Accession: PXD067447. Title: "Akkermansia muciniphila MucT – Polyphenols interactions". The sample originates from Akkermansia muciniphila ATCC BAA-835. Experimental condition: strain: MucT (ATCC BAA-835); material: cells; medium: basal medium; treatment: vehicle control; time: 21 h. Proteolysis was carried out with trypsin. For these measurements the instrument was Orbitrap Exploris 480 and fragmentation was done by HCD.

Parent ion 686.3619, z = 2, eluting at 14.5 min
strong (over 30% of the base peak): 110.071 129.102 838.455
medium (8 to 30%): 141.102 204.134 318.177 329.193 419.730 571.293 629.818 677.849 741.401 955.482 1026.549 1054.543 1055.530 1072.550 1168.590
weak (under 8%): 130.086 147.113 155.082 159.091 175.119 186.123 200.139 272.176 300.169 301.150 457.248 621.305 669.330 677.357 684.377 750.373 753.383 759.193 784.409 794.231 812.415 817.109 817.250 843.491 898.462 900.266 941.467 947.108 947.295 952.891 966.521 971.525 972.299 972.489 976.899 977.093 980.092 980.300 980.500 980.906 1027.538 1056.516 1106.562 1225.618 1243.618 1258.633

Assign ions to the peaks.
147.113,y1
204.134,y2
318.177,y3
843.491,y8
1072.550,y10
1258.633,y11
629.818,y11++
300.169,b2
784.409,b6
898.462,b7
955.482,b8
1054.543,b9
1168.590,b10
1225.618,b11
129.102,y1-H2O
130.086,y1-NH3
186.123,y2-H2O
301.150,y3-NH3
457.248,y5-NH3
571.293,y6-NH3
941.467,y9-NH3
1055.530,y10-NH3
621.305,y11-NH3++
272.176,a2
1026.549,a9
677.357,precursor-H2O++
677.849,precursor-NH3++
159.091,imm W

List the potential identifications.
IWNDRVNGVNGK
How sure: almost certain
Not ruled out: -

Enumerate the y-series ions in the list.
y1, y2, y3, y8, y10 and y11.

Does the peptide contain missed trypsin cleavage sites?
1 skipped, after R5.

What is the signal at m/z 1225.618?
m/z 1225.618: b11, the first 11 residues (IWNDRVNGVNG), charge 1+.

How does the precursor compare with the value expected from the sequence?
The calculated value is m/z 686.3600, and the resulting error is +2.7 ppm.